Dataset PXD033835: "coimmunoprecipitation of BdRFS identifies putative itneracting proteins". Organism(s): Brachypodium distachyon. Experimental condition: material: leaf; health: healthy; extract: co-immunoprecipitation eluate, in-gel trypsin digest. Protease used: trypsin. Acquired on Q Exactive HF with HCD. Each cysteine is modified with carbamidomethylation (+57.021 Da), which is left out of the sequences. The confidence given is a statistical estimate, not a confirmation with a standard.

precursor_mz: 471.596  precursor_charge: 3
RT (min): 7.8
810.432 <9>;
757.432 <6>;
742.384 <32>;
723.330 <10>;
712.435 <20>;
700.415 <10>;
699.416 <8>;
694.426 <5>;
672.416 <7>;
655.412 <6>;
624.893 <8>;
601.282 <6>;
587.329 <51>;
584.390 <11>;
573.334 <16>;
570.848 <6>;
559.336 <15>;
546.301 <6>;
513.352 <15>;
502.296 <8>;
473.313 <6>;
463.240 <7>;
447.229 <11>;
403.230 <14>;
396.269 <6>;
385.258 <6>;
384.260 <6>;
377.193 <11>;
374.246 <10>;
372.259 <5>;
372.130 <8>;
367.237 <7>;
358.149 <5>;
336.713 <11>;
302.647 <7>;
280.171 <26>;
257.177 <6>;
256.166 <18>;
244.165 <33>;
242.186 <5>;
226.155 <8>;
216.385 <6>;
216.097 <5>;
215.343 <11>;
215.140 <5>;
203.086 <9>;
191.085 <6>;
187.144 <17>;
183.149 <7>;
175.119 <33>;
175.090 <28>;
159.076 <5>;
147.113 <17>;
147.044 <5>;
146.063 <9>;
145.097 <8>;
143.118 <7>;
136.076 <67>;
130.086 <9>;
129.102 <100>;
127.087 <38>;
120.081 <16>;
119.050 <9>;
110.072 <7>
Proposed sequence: IKEDDIDAPLRK, probability 90%
PTMs: none; Monoisotopic mass: 1411.7671 Da; Intensity explained: 20%; Cleavages seen: 6 of 11; Protein match: Prolyl endopeptidase (LOC100840983, A0A0Q3KZN1); Position in protein: 129-140; Precursor neutral mass: 1411.766 Da; Order not shown by the fragments: I1-K2, E3-D5, P9-R11
Marked peaks: 129.102 (y1-H2O); 130.086 (y1-NH3); 147.113 (y1); 242.186 (b2); 257.177 (y4++); 513.352 (y4); 584.390 (y5); 601.282 (b5); 699.416 (y6)